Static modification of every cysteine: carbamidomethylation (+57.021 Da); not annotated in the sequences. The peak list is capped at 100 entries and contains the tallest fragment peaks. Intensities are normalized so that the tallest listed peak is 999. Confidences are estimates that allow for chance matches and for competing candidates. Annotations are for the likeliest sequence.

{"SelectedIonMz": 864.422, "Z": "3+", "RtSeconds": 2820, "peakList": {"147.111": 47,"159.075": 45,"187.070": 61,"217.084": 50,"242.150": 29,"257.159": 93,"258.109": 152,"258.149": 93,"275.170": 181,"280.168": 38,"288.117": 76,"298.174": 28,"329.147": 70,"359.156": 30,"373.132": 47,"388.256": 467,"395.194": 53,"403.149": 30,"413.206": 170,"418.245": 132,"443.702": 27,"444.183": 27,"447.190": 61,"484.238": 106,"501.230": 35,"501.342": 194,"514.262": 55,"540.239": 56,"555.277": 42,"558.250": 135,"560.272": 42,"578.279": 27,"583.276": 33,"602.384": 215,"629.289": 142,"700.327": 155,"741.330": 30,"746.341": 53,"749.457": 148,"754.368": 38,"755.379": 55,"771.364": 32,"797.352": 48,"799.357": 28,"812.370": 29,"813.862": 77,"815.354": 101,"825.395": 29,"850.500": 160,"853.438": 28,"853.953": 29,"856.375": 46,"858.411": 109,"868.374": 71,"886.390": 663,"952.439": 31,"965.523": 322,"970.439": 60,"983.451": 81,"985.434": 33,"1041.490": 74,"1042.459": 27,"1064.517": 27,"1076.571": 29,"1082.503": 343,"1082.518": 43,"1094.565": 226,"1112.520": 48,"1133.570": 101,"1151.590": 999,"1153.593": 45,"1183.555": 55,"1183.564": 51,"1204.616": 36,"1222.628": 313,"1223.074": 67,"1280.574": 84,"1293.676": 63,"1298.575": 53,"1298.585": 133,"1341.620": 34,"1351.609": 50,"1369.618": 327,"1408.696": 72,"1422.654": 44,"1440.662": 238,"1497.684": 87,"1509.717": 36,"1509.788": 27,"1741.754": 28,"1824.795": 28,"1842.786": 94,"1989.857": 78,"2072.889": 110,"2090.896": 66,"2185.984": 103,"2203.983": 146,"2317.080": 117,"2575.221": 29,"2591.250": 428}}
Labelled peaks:
* 147.111 = y1
* 275.170 = y2
* 388.256 = y3
* 501.342 = y4
* 602.384 = y5
* 749.457 = y6
* 850.500 = y7
* 965.523 = y8
* 1094.565 = y9
* 1151.590 = y10
* 1222.628 = y11
* 1293.676 = y12
* 1408.696 = y13
* 1509.717 = y14
* 755.379 = y14++
* 853.438 = y16++
* 187.070 = b2
* 258.109 = b3
* 329.147 = b4
* 514.262 = b6
* 700.327 = b8
* 815.354 = b9
* 886.390 = b10
* 443.702 = b10++
* 983.451 = b11
* 1082.518 = b12
* 1183.555 = b13
* 1298.585 = b14
* 1369.618 = b15
* 1440.662 = b16
* 1497.684 = b17
* 813.862 = b18++
* 1741.754 = b19
* 1842.786 = b20
* 1989.857 = b21
* 2090.896 = b22
* 2203.983 = b23
* 2317.080 = b24
* 1223.074 = b25++
* 257.159 = y2-H2O
* 258.149 = y2-NH3
* 1076.571 = y9-H2O
* 1133.570 = y10-H2O
* 1204.616 = y11-H2O
* 797.352 = b9-H2O
* 868.374 = b10-H2O
* 1064.517 = b12-H2O
* 583.276 = b13-H2O++
* 1280.574 = b14-H2O
* 1351.609 = b15-H2O
* 1422.654 = b16-H2O
* 1824.795 = b20-H2O
* 2072.889 = b22-H2O
* 2185.984 = b23-H2O
* 159.075 = a2
* 1341.620 = a15
* 858.411 = p-H2O+++
* 2591.250 = p
* 242.150 = internal IQ
* 288.117 = internal TDA
* 298.174 = internal PVT
* 359.156 = internal TDAA
* 413.206 = internal PVTD
* 484.238 = internal PVTDA
* 555.277 = internal PVTDAA
Proposed peptide: DAAAGKGEDAPVTDAAGEDTFTIIQK
ID confidence: 99%
Competing matches: nothing close
Modifications: none | Monoisotopic mass: 2590.2399 Da | Bond coverage: 22 of 25 | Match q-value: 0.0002 | Observed mass: 2590.244 Da | Cleavage: one end was not made by the enzyme

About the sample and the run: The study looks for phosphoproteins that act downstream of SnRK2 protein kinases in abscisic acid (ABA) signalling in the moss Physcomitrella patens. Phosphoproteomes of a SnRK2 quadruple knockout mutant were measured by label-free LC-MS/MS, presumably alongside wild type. Sample conditions: organism: Physcomitrella patens. Enzymatic digestion was performed using trypsin. The mass spectrometer was TripleTOF 5600.